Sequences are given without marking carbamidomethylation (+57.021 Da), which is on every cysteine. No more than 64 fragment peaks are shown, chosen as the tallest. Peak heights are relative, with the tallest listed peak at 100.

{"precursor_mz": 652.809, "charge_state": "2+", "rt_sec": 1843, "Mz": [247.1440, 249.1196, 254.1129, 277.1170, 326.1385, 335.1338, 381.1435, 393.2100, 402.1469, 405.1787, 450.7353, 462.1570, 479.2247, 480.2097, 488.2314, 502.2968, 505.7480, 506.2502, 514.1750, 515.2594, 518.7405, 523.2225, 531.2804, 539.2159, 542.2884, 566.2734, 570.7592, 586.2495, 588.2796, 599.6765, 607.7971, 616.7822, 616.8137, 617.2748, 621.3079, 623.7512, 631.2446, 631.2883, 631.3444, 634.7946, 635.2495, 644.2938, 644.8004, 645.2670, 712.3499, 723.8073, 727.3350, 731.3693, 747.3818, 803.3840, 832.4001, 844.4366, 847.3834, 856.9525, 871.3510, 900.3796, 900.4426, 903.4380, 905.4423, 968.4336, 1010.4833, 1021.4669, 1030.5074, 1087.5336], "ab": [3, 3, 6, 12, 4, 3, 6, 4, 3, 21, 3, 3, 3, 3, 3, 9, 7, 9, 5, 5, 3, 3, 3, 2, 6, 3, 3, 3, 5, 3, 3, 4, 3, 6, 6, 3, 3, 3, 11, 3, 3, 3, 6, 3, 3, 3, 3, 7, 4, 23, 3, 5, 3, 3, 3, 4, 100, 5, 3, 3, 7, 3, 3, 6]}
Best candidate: FEQPGDEDVLR
Confidence in the match: confident
Modified residues: none | Intensity explained: 54% | Source protein: DUF1476 domain-containing protein (CCNA_02575, A0A0H3CAW0) | Protein positions: 58-68 | Protein's organism: Caulobacter vibrioides | Precursor neutral mass: 1303.603 Da | Specificity: one end was not made by the enzyme | Stretches of unproven order: F1-E2, G5-D6, D8-R11
Marked peaks: 900.4426 [y8], 803.3840 [y7], 405.1787 [b3], 277.1170 [b2], 631.3444 [y5], 506.2502 [y9-NH3^2], 502.2968 [y4], 505.7480 [y9-H2O^2], 1010.4833 [y9-H2O], 514.1750 [internal PGDED], 570.7592 [y10-NH3^2], 249.1196 [a2], 644.2938 [precursor-NH3^2]

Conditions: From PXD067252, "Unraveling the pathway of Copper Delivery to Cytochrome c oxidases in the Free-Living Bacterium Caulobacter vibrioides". The sample is from Caulobacter vibrioides NA1000. Conditions of this sample: strain: NA1000; material: whole cells. The protein sample was treated with trypsin for digestion. Acquisition instrument: timsTOF Pro.